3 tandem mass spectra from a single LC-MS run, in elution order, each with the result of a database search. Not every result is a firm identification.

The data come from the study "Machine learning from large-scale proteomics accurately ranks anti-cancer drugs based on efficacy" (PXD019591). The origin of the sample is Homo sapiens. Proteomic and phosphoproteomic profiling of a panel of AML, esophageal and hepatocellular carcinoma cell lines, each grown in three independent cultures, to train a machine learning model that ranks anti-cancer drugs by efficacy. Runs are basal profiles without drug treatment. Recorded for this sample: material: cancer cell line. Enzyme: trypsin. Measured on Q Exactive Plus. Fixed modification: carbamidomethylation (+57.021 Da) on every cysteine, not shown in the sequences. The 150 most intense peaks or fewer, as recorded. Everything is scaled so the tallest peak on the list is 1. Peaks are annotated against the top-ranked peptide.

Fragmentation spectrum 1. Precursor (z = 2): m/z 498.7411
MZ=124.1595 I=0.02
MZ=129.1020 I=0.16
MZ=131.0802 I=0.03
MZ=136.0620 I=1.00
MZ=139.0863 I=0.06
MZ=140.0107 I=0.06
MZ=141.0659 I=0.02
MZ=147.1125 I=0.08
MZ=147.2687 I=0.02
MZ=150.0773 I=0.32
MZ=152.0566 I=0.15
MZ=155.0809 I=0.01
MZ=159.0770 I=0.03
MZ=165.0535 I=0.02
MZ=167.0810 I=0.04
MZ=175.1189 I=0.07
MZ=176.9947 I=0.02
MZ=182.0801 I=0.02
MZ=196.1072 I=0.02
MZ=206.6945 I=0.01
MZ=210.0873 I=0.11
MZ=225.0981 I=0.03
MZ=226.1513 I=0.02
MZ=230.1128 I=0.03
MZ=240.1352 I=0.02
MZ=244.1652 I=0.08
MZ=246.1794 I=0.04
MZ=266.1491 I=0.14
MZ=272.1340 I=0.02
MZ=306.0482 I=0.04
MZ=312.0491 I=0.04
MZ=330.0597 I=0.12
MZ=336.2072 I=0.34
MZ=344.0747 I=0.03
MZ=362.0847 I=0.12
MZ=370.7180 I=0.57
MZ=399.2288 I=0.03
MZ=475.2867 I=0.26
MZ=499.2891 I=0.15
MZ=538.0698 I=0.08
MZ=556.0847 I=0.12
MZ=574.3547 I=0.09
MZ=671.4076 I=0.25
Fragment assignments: y1-H2O+ 129.1020, a2+ 131.0802, b2-H2O+ 141.0659, y1+ 147.1125, b2+ 159.0770, y2+ 246.1794, y6++ 336.2072, y7-H3PO4++ 370.7180, y4+ 475.2867, y5+ 574.3547, y6+ 671.4076
Best hit: GTS[+79.9663]PVTQVK (very strong)

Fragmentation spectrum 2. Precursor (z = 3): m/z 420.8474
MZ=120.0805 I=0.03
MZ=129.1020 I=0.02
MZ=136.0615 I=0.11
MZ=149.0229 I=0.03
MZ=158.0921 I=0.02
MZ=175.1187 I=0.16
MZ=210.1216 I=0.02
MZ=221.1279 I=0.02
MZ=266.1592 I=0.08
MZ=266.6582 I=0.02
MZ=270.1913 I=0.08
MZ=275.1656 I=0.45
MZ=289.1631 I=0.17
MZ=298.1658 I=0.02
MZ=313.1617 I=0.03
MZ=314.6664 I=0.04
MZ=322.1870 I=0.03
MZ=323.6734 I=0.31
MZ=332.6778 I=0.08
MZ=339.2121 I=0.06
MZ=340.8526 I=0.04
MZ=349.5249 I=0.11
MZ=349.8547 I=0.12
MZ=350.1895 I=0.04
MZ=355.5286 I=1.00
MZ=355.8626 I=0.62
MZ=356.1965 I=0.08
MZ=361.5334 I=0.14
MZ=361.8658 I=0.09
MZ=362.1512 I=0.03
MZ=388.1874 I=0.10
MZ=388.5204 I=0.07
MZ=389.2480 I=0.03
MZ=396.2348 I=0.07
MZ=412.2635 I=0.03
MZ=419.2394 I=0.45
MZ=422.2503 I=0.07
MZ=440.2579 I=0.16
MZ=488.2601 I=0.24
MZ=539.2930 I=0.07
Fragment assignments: Imm-F 120.0805, y1-NH3+ 158.0921, y1+ 175.1187, y3++ 210.1216, b2+ 270.1913, b5-H3PO4++ 289.1631, y5-H3PO4++ 313.1617, y2+ 322.1870, b3-H3PO4+ 339.2121, y5++ 362.1512, parent-H3PO4+++ 388.1874, parent-H3PO4+++ iso1 388.5204, y3+ 419.2394, b4-H3PO4+ 440.2579, y4-H3PO4+ 488.2601
Best hit: RLS[+79.9663]THS[+79.9663]PFR (moderate); or RLST[+79.9663]HS[+79.9663]PFR (very weak)

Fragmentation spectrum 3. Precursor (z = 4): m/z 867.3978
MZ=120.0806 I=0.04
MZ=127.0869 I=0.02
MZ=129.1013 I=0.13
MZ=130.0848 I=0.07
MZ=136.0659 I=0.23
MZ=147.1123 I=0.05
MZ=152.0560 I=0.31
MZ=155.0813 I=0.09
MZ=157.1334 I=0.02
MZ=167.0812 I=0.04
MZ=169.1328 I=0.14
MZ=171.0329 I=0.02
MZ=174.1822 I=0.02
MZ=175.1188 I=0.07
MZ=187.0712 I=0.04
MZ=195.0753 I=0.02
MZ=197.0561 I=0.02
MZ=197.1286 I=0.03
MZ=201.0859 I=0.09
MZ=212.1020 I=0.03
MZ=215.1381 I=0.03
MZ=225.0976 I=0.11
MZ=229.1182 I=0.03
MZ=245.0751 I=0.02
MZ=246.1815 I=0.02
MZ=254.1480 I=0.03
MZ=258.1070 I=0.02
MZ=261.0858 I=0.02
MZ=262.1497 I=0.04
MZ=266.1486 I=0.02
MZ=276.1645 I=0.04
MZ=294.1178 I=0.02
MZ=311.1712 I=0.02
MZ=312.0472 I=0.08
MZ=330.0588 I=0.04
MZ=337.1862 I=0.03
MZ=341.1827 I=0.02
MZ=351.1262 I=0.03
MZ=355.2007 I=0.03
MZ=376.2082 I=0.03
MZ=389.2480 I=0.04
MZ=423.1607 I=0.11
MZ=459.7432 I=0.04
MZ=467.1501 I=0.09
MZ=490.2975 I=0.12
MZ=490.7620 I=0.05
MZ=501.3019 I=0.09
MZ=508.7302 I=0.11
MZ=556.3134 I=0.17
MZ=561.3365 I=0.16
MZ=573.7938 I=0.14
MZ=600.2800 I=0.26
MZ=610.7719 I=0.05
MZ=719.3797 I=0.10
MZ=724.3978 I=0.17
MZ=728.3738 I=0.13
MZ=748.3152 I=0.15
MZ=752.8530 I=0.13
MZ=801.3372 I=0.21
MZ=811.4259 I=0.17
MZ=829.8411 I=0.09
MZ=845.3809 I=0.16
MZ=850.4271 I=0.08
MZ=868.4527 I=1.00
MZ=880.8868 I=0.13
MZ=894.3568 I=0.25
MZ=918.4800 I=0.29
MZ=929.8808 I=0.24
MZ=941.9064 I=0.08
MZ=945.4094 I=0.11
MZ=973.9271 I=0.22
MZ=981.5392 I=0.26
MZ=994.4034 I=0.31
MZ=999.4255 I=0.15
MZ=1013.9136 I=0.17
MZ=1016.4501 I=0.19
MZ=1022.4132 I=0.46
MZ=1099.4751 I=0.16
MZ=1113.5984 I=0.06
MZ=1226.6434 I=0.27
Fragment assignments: int PG-CO 127.0869, int PG 155.0813, int PV-CO 169.1328, y1+ 175.1188, int EG 187.0712, int PV 197.1286, int AE 201.0859, int TL 215.1381, b2+ 225.0976, int GPV 254.1480, int AEG 258.1070, y2+ 276.1645, b3-H3PO4+ 294.1178, int GPVG 311.1712, int PVGS 341.1827, y3+ 389.2480, y4+ 490.2975, y5+ 561.3365, y6+ 724.3978, b6+ 748.3152, b15++ 801.3372, y7+ 811.4259, b16++ 829.8411, b7+ 845.3809, y8-H2O+ 850.4271, b18-H3PO4++ 880.8868, b17++ 894.3568, b18++ 929.8808, b19-H3PO4++ 945.4094, b20-H3PO4++ 973.9271, y9+ 981.5392, b19++ 994.4034, b9+ 999.4255, b20-H2O++ 1013.9136, y12+ 1226.6434
Best hit: SHS[+79.9663]LSRPGPTEGDAEGEAEGPVGSTLGSYATLTR (moderate); or SHSLS[+79.9663]RPGPTEGDAEGEAEGPVGSTLGSYATLTR (very weak); or SHSLSRPGPT[+79.9663]EGDAEGEAEGPVGSTLGSYATLTR (very weak)